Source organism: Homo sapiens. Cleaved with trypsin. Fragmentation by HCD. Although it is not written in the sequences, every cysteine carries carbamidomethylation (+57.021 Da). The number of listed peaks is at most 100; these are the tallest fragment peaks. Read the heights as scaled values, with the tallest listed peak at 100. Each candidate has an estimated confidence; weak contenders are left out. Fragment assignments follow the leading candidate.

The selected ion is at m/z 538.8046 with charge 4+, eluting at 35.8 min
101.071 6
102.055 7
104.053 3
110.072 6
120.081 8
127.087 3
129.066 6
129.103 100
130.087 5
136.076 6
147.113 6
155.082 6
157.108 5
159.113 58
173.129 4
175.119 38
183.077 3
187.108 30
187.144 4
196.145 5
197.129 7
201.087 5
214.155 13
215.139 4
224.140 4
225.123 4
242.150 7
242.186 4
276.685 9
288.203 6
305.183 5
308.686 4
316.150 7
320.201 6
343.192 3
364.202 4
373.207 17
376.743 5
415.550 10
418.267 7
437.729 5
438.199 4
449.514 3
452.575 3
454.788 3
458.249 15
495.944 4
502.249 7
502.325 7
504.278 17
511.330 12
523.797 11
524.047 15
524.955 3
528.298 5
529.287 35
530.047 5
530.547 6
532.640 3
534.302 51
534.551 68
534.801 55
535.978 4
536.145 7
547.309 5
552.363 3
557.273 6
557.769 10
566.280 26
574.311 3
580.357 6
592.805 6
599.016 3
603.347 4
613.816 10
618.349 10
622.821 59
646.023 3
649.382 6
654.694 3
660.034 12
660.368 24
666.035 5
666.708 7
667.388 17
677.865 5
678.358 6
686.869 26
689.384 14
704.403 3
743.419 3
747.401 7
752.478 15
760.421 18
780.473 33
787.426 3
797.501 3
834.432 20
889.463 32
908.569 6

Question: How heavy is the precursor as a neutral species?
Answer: Evaluating 4 × (m/z − 1.00728) gives 2151.189 Da.

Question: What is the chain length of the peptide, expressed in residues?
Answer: 18 residues.

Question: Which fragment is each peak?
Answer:
- y1, 175.119
- y4^2, 308.686
- y5^2, 373.207
- y6^2, 437.729
- y7^2, 502.249
- y8^2, 566.280
- y9^2, 622.821
- y9^3, 415.550
- y10^2, 686.869
- y10^3, 458.249
- y11^2, 743.419
- y11^3, 495.944
- y12^3, 524.955
- y16^3, 666.708
- b2, 155.082
- b6, 580.357
- b7, 667.388
- b8, 780.473
- b9, 908.569
- b9^2, 454.788
- b10^2, 511.330
- b13^2, 704.403
- b17^3, 660.034
- y1-H2O, 157.108
- y5-H2O^2, 364.202
- y8-H2O^2, 557.273
- y8-NH3^2, 557.769
- y9-H2O^2, 613.816
- y10-H2O^2, 677.865
- y10-NH3^2, 678.358
- b7-H2O, 649.382
- b10-H2O^2, 502.325
- a2, 127.087
- a6, 552.363
- a8, 752.478
- parent-H2O^4, 534.302
- parent-NH3^4, 534.551
- PV internal, 197.129
- LQ-CO internal, 214.155
- LQ internal, 242.150
- IK internal, 242.186
- immonium Q, 101.071
- immonium E, 102.055
- parent-NH3^4 isotope, 534.801
- b17^3 isotope, 660.368

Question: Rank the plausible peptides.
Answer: GPVRGISIKLQEEERERR
Est. probability: 99%